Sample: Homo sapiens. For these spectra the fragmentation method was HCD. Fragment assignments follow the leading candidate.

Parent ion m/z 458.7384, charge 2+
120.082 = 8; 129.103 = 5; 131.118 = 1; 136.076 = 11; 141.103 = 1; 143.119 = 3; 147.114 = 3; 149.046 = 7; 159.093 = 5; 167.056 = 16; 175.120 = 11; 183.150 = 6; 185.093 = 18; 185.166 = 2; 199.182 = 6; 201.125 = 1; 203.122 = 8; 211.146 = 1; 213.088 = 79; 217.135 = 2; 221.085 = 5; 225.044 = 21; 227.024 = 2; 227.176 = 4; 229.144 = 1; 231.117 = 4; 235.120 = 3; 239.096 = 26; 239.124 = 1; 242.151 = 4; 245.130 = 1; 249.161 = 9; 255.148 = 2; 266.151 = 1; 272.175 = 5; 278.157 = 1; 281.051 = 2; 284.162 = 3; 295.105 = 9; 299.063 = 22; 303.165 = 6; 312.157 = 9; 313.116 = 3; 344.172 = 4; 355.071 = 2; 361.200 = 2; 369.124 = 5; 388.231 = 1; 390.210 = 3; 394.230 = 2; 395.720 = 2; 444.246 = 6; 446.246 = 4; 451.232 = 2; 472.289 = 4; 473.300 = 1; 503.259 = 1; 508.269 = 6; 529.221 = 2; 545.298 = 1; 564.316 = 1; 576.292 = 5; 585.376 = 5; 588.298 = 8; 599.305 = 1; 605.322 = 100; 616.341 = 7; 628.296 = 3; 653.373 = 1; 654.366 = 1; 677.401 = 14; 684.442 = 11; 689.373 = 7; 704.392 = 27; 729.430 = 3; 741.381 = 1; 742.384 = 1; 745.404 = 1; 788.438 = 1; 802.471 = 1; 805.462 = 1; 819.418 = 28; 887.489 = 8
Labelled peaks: 175.120 y1 +R | 361.200 y2 +W | 508.269 y3 +F | 605.322 y4 +P | 303.165 y4++ | 704.392 y5 +V | 819.418 y6 +D | 213.088 b2 +PD | 312.157 b3 +V | 344.172 y2-NH3 | 588.298 y4-NH3 | 185.093 a2 | 284.162 a3 | 217.135 int. PF-CO | 245.130 int. PF | 120.082 F immonium | 159.093 W immonium
Suggested sequence: PDVPFWR (very high, 99%)
Modified residues: none | Calculated monoisotopic mass: 915.4603 Da | Share of listed intensity explained: 51% | Bonds covered: 6 of 6 | From protein: Enhancer of mRNA-decapping protein 4 (EDC4, Q6P2E9) | Observed mass: 915.462 Da | Order not fixed by the main ion series: none